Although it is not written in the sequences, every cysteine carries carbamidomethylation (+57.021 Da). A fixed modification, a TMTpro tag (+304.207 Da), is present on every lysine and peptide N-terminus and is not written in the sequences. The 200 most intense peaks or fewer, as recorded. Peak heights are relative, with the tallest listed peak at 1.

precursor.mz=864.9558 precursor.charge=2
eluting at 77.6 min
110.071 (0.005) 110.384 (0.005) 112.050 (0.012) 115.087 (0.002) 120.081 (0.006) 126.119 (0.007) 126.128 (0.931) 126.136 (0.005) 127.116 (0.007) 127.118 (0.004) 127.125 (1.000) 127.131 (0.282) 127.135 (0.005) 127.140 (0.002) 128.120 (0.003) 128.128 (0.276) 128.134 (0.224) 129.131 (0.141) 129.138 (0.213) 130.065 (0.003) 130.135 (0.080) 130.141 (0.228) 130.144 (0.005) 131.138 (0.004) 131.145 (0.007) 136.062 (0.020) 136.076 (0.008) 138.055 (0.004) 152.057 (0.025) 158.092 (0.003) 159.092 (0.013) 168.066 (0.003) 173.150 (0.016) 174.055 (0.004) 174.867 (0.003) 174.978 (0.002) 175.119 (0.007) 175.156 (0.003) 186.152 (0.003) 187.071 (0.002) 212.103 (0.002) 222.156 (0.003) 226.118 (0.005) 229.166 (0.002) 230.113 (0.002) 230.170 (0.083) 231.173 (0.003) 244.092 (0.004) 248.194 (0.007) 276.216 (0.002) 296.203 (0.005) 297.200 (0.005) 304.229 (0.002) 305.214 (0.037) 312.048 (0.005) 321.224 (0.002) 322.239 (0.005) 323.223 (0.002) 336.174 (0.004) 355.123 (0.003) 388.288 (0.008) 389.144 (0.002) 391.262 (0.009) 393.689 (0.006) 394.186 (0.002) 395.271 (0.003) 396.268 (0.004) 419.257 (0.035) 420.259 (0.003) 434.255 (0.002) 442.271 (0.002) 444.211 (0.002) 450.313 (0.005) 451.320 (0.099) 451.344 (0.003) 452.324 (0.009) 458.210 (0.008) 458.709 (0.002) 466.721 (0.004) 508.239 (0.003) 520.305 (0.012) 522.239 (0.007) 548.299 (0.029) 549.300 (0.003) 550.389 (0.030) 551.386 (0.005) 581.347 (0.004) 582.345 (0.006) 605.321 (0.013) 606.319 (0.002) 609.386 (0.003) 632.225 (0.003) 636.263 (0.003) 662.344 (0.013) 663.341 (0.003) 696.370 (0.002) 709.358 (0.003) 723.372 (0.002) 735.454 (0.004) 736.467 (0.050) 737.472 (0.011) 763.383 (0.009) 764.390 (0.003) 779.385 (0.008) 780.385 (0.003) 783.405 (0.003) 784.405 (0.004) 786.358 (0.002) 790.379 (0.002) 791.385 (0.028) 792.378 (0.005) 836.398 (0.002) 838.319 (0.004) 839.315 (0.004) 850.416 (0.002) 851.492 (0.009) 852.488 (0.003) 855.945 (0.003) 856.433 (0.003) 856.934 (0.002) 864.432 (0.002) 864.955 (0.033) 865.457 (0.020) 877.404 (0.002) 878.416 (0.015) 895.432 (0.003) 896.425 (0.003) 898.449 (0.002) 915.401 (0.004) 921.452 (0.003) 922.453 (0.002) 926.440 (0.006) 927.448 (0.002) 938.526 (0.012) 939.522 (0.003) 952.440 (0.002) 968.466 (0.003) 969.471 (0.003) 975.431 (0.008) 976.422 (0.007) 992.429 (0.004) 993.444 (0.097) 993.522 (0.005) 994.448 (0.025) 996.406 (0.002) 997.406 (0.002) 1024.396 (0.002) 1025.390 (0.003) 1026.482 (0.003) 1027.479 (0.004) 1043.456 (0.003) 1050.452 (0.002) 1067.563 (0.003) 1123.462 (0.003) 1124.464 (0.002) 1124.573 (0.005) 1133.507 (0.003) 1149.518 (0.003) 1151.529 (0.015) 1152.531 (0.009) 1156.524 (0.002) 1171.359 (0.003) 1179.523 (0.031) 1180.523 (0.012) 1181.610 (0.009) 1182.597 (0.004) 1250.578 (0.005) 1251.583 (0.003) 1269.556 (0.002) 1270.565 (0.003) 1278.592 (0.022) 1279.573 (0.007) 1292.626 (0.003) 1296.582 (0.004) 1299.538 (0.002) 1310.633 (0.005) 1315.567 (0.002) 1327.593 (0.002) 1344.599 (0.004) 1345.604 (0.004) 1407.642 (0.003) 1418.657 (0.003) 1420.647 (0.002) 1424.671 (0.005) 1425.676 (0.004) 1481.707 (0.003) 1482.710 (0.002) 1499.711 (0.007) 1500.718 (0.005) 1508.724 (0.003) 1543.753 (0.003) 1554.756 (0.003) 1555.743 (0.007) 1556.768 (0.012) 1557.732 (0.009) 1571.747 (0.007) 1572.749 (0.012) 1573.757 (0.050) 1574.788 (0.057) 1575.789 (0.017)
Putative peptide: NEGGESDWVK
Confidence: very high
Also possible: none in contention
Modifications: only the fixed ones
Molecular formula: C63[13C]14H119N15[15N]4O25
Monoisotopic mass: 1727.8976 Da
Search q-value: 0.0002
Protein match: Titin (TTN, Q8WZ42)
Location: 19106-19115
Order not fixed by the main ion series: none
Peak labels: 126.119 = tag reporter | 126.128 = tag reporter | 126.136 = tag reporter | 127.118 = tag reporter | 127.125 = tag reporter | 127.131 = tag reporter | 127.135 = tag reporter | 127.140 = tag reporter | 128.128 = tag reporter | 128.134 = tag reporter | 129.131 = tag reporter | 129.138 = tag reporter | 130.135 = tag reporter | 130.141 = tag reporter | 130.144 = tag reporter | 131.138 = tag reporter | 131.145 = tag reporter | 159.092 = W immonium | 187.071 = int EG | 244.092 = int EGG | 305.214 = intact tag | 389.144 = int SDW | 391.262 = a1 | 419.257 = b1 | 420.259 = b1 isotope | 451.320 = y1 | 452.324 = y1 isotope | 520.305 = a2 | 548.299 = b2 | 549.300 = b2 isotope | 550.389 = y2 | 605.321 = b3 | 606.319 = b3 isotope | 662.344 = b4 | 663.341 = b4 isotope | 736.467 = y3 | 737.472 = y3 isotope | 791.385 = b5 | 850.416 = a6 | 851.492 = y4 | 852.488 = y4 isotope | 855.945 = prec-H2O 2+ | 864.955 = prec 2+ | 865.457 = prec 2+ isotope | 878.416 = b6 | 938.526 = y5 | 939.522 = y5 isotope | 975.431 = b7-H2O | 976.422 = b7-NH3 | 993.444 = b7 | 994.448 = b7 isotope | 1067.563 = y6 | 1151.529 = a8 | 1152.531 = a8 isotope | 1179.523 = b8 | 1180.523 = b8 isotope | 1181.610 = y8 | 1278.592 = b9

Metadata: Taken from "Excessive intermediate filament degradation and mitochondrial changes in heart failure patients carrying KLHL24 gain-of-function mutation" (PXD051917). The specimen is from Homo sapiens. Enzyme: trypsin. Fragmentation was carried out by HCD, with Orbitrap Exploris 480 as the instrument.